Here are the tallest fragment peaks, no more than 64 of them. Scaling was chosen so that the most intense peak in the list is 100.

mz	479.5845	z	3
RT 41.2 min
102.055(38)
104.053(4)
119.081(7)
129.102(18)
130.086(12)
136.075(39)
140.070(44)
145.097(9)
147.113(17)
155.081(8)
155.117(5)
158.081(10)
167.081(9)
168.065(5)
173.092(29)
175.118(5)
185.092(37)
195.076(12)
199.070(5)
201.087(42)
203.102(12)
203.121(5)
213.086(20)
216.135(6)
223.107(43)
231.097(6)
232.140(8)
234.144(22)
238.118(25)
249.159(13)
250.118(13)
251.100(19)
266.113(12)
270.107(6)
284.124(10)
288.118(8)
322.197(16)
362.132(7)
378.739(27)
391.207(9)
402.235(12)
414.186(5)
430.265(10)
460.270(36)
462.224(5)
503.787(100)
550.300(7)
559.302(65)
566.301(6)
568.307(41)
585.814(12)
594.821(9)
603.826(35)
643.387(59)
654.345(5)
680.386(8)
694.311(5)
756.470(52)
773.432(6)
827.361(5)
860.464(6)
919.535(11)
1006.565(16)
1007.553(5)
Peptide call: ETAESYLGRPVSK
Confidence in the match: 99%
Alternative assignments: none
Molecular formula: C62H101N17O22 | Error: +0.7 ppm | Explained intensity: 73% | Source protein: Uncharacterized protein (AXG93_1962s1700, A0A176WF98) | Residues: 189-201 | Taxon: Marchantia polymorpha | Measured neutral mass: 1435.732 Da
Peak annotations: y1 at 147.113, y2 at 234.144, y4 at 430.265, y6 at 643.387, y6 2+ at 322.197, y7 at 756.470, y7 2+ at 378.739, y8 at 919.535, y8 2+ at 460.270, y9 at 1006.565, y9 2+ at 503.787, y10 2+ at 568.307, y11 2+ at 603.826, y12 2+ at 654.345, b2 at 231.097, y1-H2O at 129.102, y1-NH3 at 130.086, y2-H2O at 216.135, y10-H2O 2+ at 559.302, y11-H2O 2+ at 594.821, b2-H2O at 213.086, b3-H2O at 284.124, a1 at 102.055, a2 at 203.102, internal TA-CO at 145.097, internal TA-H2O at 155.081, internal TA at 173.092, internal AE at 201.087, internal SY-CO at 223.107, internal SY at 251.100, internal AES-H2O at 270.107, internal AES at 288.118, Imm-Y at 136.075

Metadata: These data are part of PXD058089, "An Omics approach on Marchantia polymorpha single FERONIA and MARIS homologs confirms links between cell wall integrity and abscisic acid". The analysed material came from Marchantia polymorpha. The proteins had been digested by trypsin. The peptide ions were fragmented by HCD; the mass spectrometer was Q Exactive Plus.